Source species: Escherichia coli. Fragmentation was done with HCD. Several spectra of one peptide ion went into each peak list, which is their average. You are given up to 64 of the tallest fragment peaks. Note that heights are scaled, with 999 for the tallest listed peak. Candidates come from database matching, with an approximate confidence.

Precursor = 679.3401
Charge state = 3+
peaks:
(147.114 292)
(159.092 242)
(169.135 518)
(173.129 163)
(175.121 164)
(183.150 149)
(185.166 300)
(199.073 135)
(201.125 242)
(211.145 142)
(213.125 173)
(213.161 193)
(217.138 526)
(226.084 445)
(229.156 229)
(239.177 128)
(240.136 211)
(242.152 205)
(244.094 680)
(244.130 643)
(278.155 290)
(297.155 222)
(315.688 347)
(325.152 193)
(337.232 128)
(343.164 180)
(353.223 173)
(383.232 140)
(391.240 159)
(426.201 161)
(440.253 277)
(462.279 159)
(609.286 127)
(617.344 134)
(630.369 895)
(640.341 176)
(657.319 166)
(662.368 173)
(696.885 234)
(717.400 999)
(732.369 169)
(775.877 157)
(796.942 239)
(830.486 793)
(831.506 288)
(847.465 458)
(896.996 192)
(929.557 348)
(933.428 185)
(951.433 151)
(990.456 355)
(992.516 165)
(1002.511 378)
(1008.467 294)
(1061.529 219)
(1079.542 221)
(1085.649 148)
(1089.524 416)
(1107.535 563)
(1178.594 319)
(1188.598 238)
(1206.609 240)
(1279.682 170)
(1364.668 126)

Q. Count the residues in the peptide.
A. Peptide length = 16 residues.

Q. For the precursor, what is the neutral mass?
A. Result 2034.998 Da; calc: (m/z − 1.00728) × 3.

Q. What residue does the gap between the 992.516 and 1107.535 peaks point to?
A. Gap: 115.019 | Match: aspartate (D) | Residue mass: 115.027

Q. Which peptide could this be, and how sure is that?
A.
- LMLQWWADFLDANREK (almost certain)

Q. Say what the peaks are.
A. y1 +K 147.114; y5 617.344; y6 +D 732.369; y8 +FL 992.516; y9 +D 1107.535; y10 +A 1178.594; y11 +W 1364.668; y12++ +W 775.877; y9-H2O 1089.524; a2 217.138; imm W 159.092

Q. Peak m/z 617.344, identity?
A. Ion: y5. m/z: 617.344. Corresponds to the last 5 residues (ANREK), charge 1+.

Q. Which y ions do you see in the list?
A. y1, y5, y6, y8, y9, y10, y11 and y12.